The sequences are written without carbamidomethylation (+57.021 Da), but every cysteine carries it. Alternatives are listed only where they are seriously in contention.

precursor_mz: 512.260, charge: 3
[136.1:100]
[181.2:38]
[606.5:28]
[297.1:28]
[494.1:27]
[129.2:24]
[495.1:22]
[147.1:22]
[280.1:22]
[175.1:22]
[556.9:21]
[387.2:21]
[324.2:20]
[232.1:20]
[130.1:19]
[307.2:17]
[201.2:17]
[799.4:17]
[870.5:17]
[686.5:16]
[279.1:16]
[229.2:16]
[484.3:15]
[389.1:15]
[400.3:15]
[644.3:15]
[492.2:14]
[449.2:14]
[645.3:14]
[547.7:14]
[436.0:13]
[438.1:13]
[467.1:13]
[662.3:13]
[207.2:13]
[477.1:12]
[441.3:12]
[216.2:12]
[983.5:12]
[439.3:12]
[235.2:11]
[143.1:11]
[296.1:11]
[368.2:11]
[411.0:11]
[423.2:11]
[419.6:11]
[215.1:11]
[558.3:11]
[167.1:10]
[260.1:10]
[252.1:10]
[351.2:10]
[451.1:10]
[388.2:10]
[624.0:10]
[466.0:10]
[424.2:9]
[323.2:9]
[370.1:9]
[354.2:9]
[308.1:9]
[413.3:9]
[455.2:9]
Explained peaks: 136.1: imm(Y), 606.5: y11^2, 147.1: y1, 556.9: y10^2, 324.2: b2, 799.4: y7, 870.5: y8, 400.3: y7^2, 492.2: y9^2, 449.2: y4, 436.0: y8^2, 662.3: y6, 983.5: y9, 296.1: a2, 423.2: b3
Potential peptides:
1. YCVEIAHNVSSKK	0.99
Modifications: only the fixed ones
Molecular formula: C66H107N19O21S
Monoisotopic mass: 1533.7610 Da
Bond coverage: 8 of 12
Residues whose order the peaks leave open: Y1-C2, N8-V9, S10-K12

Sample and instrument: The sample was prepared from Plasmodium berghei anka. Formaldehyde-fixed parasites lysed in RIPA, anti-HA magnetic bead immunoprecipitation, on-bead urea reduction/alkylation and trypsin digestion, C18 desalting; nanoLC-ESI-MS/MS DDA on Q Exactive Plus or Orbitrap Fusion Lumos, 90 min C18 gradient. Sample details: strain: ANKA; extract: anti-HA co-immunoprecipitation. Low-resolution MS/MS; allow 0.5 m/z on fragment masses.